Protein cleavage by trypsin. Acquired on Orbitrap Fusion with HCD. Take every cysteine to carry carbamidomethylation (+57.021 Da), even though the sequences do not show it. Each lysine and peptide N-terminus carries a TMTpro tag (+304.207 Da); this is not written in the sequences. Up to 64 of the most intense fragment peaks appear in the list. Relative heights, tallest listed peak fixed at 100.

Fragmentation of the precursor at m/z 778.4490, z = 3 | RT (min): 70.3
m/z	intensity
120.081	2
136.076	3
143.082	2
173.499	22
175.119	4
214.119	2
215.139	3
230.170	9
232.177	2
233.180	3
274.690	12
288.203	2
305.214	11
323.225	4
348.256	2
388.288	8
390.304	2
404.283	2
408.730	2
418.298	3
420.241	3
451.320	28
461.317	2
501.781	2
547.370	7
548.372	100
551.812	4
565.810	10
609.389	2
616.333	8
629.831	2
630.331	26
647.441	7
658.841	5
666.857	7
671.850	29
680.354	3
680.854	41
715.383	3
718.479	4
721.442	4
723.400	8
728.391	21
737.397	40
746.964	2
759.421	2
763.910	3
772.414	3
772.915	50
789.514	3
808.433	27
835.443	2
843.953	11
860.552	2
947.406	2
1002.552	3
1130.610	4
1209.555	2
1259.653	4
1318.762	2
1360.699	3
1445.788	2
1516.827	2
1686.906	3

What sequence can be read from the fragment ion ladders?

The precursor's neutral mass is 2332.325 Da, given m/z 778.4490 and charge 3+.

y-ion series, C-terminus onward, starting at 19.018 (water plus a proton):
y1 451.320: +432.302 = K(+304.21)
y2 548.372: +97.052 = P
y3 647.441: +99.069 = V
y4 718.479: +71.038 = A
y5 789.514: +71.035 = A
y6 860.552: +71.038 = A
Subtract the last y ion from the whole peptide (MH+): 1472.78 = a gap, not read here

Starting from a proton (1.007), the b series reads from the N-terminus:
b1 461.317: +460.310 = R with the terminal +304.21
b? 1002.552: +541.235 = a gap, not read here
b? 1130.610: +128.058 = Q
b? 1259.653: +129.043 = E
b? 1360.699: +101.046 = T
b? 1686.906: +326.207 = a gap, not read here
Going from the last b ion to the whole peptide (MH+ minus water): 628.42 = a gap, not read here

The complement of y 860.552 lies 113.09 from b 1360.699: L/I

Putting the steps together: R(541.235 Da)QETLAAAVPK. This is not a full sequence. Each L may be isoleucine.

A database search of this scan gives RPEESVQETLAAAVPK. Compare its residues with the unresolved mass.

541.235 = PEESV (calculated 541.238)
The peptide's calculated mass is 2332.325 Da.

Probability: 99%
Peak identities: [(143.082, "AA internal"), (214.119, "AAA internal"), (215.139, "TL internal"), (274.690, "y2++"), (305.214, "cleaved tag"), (408.730, "b4++"), (451.320, "y1+"), (461.317, "b1+"), (501.781, "b6++"), (548.372, "y2+"), (565.810, "b7++"), (630.331, "b8++"), (647.441, "y3+"), (671.850, "b9-H2O++"), (680.854, "b9++"), (718.479, "y4+"), (728.391, "b10-H2O++"), (737.397, "b10++"), (763.910, "b11-H2O++"), (772.915, "b11++"), (789.514, "y5+"), (808.433, "b12++"), (835.443, "b13-NH3++"), (843.953, "b13++"), (860.552, "y6+"), (1002.552, "b6+"), (1130.610, "b7+"), (1259.653, "b8+"), (1360.699, "b9+"), (1686.906, "b13+")]